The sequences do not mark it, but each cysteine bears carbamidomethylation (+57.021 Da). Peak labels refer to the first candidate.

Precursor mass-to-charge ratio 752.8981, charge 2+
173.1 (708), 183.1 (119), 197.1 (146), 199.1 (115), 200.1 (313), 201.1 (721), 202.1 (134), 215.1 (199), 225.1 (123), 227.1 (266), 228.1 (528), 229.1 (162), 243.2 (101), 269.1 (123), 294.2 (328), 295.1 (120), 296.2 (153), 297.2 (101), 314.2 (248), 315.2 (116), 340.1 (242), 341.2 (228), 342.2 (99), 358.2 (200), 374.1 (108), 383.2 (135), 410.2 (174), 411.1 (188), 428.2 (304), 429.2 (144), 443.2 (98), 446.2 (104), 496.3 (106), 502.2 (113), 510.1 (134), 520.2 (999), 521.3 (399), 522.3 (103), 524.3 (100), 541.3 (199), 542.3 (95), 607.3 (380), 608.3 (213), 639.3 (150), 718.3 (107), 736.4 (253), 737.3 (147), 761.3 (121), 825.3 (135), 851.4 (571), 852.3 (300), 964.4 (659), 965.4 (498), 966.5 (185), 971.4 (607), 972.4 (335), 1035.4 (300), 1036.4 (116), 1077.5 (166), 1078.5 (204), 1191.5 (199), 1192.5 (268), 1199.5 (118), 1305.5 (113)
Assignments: 294.2 = y2 +FK; 520.2 = y4 +PE; 607.3 = y5 +S; 736.4 = y6 +E; 851.4 = y7 +D; 964.4 = y8 +L; 1077.5 = y9 +I; 1191.5 = y10 +N; 201.1 = b2 +SL; 314.2 = b3 +I; 428.2 = b4 +N; 541.3 = b5 +I; 502.2 = y4-H2O; 718.3 = y6-H2O; 183.1 = b2-H2O; 296.2 = b3-H2O; 410.2 = b4-H2O; 411.1 = b4-NH3; 524.3 = b5-NH3; 173.1 = a2; 521.3 = y4 13C; 542.3 = b5 13C; 737.3 = y6 13C; 852.3 = y7 13C; 965.4 = y8 13C
Possible sequences: {"SLINILDESPEFK": "high"}
Modified residues: none | Chemical formula: C68H109N15O23 | Calculated monoisotopic mass: 1503.7821 Da | Intensity explained: 53% | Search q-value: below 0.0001 | Protein match: ATP synthase subunit delta (atpH, Q112Z5) | Species: Trichodesmium erythraeum | Neutral mass: 1503.782 Da

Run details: Taxon: Trichodesmium erythraeum IMS101. Conditions of this sample: strain: IMS101. The digesting enzyme was trypsin. Instrument used: Orbitrap Fusion. The fragment scans are low resolution (about ±0.5 m/z).